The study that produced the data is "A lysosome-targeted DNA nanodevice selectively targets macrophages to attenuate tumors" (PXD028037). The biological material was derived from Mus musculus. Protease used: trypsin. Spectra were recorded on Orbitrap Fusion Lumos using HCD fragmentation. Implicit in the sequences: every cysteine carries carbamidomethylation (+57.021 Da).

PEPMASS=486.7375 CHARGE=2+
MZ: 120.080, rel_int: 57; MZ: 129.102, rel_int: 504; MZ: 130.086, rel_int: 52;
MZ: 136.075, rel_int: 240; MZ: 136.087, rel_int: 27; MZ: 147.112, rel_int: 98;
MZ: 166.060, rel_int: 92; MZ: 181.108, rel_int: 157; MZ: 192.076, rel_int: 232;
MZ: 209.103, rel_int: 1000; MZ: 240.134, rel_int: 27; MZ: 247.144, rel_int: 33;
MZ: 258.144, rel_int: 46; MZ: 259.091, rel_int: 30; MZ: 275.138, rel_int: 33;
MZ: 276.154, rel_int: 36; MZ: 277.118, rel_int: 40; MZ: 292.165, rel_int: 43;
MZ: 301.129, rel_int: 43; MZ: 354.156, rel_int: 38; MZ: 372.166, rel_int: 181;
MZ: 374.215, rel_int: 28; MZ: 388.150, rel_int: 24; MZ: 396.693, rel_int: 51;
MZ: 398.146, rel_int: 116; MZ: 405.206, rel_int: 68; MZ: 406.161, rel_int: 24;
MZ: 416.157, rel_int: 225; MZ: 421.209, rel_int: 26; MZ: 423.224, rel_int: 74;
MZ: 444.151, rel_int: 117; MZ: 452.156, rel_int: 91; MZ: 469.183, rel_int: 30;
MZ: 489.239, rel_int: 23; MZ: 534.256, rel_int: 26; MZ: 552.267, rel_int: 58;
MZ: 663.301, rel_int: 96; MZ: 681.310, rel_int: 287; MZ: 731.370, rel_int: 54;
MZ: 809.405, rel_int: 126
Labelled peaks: 120.080 -> F immonium, 129.102 -> y1-H2O, 130.086 -> y1-NH3, 136.075 -> Y immonium, 147.112 -> y1, 258.144 -> y2-H2O, 275.138 -> b2-NH3, 276.154 -> y2, 292.165 -> b2, 388.150 -> internal EEF-H2O, 396.693 -> y6-NH3++, 405.206 -> y6++, 406.161 -> internal EEF, 421.209 -> b3, 423.224 -> y3, 534.256 -> y4-H2O, 552.267 -> y4, 663.301 -> y5-H2O, 681.310 -> y5, 809.405 -> y6
Best hit: YKEEFEK, probability 99%
PTMs: none | Formula: C45H65N9O15 | Calculated monoisotopic mass: 971.4600 Da | Mass error: +0.4 ppm | Share of listed intensity explained: 43% | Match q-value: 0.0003 | Species: Mus musculus | Precursor neutral mass: 971.460 Da | Order not shown by the fragments: none